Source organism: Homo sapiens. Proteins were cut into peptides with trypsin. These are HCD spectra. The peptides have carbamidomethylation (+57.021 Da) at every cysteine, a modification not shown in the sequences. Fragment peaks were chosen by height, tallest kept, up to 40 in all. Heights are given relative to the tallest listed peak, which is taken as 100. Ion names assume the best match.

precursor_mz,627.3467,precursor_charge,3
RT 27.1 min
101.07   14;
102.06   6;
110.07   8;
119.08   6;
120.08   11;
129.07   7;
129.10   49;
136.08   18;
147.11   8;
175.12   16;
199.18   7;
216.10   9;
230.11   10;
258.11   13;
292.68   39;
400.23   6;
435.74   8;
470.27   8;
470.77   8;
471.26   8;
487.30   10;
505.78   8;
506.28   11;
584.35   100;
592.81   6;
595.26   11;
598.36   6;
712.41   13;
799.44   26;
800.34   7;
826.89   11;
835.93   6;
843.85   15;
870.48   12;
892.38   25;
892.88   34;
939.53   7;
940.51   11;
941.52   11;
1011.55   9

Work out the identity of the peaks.
175.12 (y1 +R), 487.30 (y4 +PSK), 584.35 (y5 +P), 292.68 (y5++), 712.41 (y6 +Q), 799.44 (y7 +S), 400.23 (y7++), 870.48 (y8 +A), 435.74 (y8++), 941.52 (y9 +A), 471.26 (y9++), 129.07 (b2 +AG), 258.11 (b3 +E), 598.36 (b6 +LKV), 939.53 (b10), 470.27 (b10++), 505.78 (b11++ +A), 101.07 (a2), 230.11 (a3), 216.10 (int. SQ), 102.06 (imm. E), 470.77 (b10++ M+1)

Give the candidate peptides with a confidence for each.
1. AGELKVVNGAAASQPPSKR 0.90